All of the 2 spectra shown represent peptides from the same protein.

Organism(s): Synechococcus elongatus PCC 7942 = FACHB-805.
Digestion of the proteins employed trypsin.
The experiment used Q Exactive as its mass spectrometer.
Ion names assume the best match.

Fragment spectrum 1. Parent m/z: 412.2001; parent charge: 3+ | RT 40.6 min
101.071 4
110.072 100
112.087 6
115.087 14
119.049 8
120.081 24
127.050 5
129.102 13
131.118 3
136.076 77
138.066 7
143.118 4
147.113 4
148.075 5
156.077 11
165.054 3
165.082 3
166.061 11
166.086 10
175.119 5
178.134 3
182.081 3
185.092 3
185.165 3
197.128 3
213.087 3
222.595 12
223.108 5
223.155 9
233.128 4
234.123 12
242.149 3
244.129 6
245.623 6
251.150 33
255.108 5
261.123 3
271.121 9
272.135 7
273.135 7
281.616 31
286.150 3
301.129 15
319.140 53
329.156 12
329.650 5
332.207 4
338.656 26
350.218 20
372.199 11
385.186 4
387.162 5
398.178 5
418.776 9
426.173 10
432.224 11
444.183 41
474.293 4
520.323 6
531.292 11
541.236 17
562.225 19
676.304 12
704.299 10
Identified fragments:
182.081 → y1
319.140 → y2
432.224 → y3
531.292 → y4
329.156 → b3
165.082 → b3++
444.183 → b4
222.595 → b4++
541.236 → b5
271.121 → b5++
704.299 → b6
301.129 → y2-H2O
156.077 → b3-H2O++
426.173 → b4-H2O
676.304 → a6
185.092 → int(DP-CO)
213.087 → int(DP)
223.155 → int(LH-CO)
233.128 → int(PY-CO)
251.150 → int(LH)
261.123 → int(PY)
272.135 → int(DR)
350.218 → int(VLH)
387.162 → int(DRD)
110.072 → immonium H
112.087 → immonium R-NH3
136.076 → immonium Y
Candidate sequences:
  GDRDPYVLHY (99%)

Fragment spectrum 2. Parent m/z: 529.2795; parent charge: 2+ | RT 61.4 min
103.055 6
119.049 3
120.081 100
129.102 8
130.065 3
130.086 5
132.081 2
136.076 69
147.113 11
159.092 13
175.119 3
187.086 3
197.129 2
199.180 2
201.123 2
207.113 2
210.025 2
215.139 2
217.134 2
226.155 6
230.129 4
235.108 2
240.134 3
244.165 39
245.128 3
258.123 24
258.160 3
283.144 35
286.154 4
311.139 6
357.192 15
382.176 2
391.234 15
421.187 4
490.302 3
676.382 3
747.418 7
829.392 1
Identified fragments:
147.113 → y1
244.165 → y2
391.234 → y3
490.302 → y4
676.382 → y5
747.418 → y6
311.139 → b2
382.176 → b3
129.102 → y1-H2O
130.086 → y1-NH3
226.155 → y2-H2O
283.144 → a2
207.113 → int(YA-CO)
217.134 → int(FP-CO)
230.129 → int(AW-CO)
235.108 → int(YA)
245.128 → int(FP)
258.123 → int(AW)
258.160 → int(WV-CO)
286.154 → int(WV)
357.192 → int(AWV)
421.187 → int(YAW)
120.081 → immonium F
136.076 → immonium Y
159.092 → immonium W
Candidate sequences:
  FYAWVFPK (99%)

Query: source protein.
Geranylgeranyl reductase (Synpcc7942_0385, Q31RA2).

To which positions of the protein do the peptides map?
GDRDPYVLHY (166-175), FYAWVFPK (250-257).

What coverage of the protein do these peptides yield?
Sequence coverage: 18/457 residues, 4%.